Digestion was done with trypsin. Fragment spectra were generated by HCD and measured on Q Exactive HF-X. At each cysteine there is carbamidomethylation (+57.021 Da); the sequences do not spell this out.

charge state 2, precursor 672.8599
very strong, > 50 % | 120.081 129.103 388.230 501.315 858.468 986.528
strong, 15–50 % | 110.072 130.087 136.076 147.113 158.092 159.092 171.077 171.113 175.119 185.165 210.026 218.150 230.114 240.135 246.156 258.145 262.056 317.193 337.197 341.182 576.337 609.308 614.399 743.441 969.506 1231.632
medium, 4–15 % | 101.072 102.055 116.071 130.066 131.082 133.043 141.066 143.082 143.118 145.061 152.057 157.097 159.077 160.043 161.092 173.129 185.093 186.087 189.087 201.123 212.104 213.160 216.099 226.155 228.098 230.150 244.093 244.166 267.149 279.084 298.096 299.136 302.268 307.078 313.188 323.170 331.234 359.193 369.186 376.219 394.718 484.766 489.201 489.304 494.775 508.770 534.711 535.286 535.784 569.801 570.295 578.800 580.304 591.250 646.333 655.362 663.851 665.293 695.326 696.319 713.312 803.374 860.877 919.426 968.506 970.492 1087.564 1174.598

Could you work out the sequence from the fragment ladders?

Precursor m/z = 672.8599, charge = 2+, neutral mass = 1343.705 Da.

y ladder (C-terminus first), start = water + proton (19.018):
y1 175.119: +156.101 = R
y2 246.156: +71.037 = A
y3 317.193: +71.037 = A
y4 388.230: +71.037 = A
y5 501.315: +113.085 = L/I
y6 614.399: +113.084 = L/I
y7 743.441: +129.042 = E
y8 858.468: +115.027 = D
y9 986.528: +128.060 = Q
y11 1174.598: +188.070 = a mass that would fit G + M, or S + T
y12 1231.632: +57.034 = G
The gap from the last y ion to the whole peptide (MH+) is 113.08, which corresponds to L/I

b ions in order from the N-terminus, measured from a proton (1.007):
b2 171.113: +170.106 = a mass that would fit A + V, or G + L/I
b3 258.145: +87.032 = S
b4 359.193: +101.048 = T

Answer: the peptide is LGSTQDEIIAAAR, with calculated mass 1343.704 Da. The steps do not tell L from I, so the letters chosen there are not shown by the ladders.

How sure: 99%
Ions assigned: 175.119 = y1 +R, 246.156 = y2 +A, 317.193 = y3 +A, 388.230 = y4 +A, 501.315 = y5 +I, 614.399 = y6 +I, 743.441 = y7 +E, 858.468 = y8 +D, 986.528 = y9 +Q, 1174.598 = y11 +ST, 1231.632 = y12 +G, 171.113 = b2 +LG, 258.145 = b3 +S, 359.193 = b4 +T, 158.092 = y1-NH3, 969.506 = y9-NH3, 484.766 = y9-H2O^2, 535.286 = y10-H2O^2, 578.800 = y11-H2O^2, 240.135 = b3-H2O, 341.182 = b4-H2O, 713.312 = b7-H2O, 143.118 = a2, 230.150 = a3, 663.851 = prec-H2O^2, 143.082 = AA internal, 145.061 = GS internal, 161.092 = ST-CO internal, 171.077 = ST-H2O internal, 189.087 = ST internal, 212.104 = TQ-H2O internal, 216.099 = QD-CO internal, 230.114 = TQ internal, 244.093 = QD internal, 101.072 = Q immonium, 102.055 = E immonium, 535.784 = y10-H2O^2+i